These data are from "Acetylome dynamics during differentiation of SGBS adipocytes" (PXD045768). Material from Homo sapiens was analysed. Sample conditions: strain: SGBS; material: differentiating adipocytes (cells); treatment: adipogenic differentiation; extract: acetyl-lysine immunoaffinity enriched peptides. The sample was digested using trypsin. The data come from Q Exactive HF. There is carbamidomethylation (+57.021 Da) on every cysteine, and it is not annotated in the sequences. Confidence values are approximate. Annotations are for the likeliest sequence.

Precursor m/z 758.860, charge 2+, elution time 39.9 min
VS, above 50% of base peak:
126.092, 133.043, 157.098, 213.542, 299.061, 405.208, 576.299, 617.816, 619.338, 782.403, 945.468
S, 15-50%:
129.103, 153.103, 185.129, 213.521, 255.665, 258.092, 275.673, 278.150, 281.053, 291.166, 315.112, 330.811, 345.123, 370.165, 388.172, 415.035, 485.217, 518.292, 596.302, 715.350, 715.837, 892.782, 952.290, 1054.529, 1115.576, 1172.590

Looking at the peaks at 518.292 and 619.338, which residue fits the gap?
Observed difference: 101.046. Matching residue: threonine (T). Residue mass: 101.048.

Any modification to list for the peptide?
Yes, record acetylation on K5.

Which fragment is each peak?
126.09 = imm. K(ac)-NH3; 129.10 = y1-H2O; 133.04 = imm. C(cam); 157.10 = a2; 291.17 = y3; 315.11 = PCG internal; 345.12 = b3; 405.21 = y4; 485.22 = PCGK[Acetyl] internal; 518.29 = y5; 619.34 = y6; 715.35 = y12 2+; 782.40 = y7; 945.47 = y8; 1115.58 = y9; 1172.59 = y10

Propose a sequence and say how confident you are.
SPCGK[Acetyl]YYTLNGSK, high

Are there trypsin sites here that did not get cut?
No, none.

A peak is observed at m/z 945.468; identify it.
Identity of m/z 945.468: y8 - the last 8 residues (YYTLNGSK), charge 1+.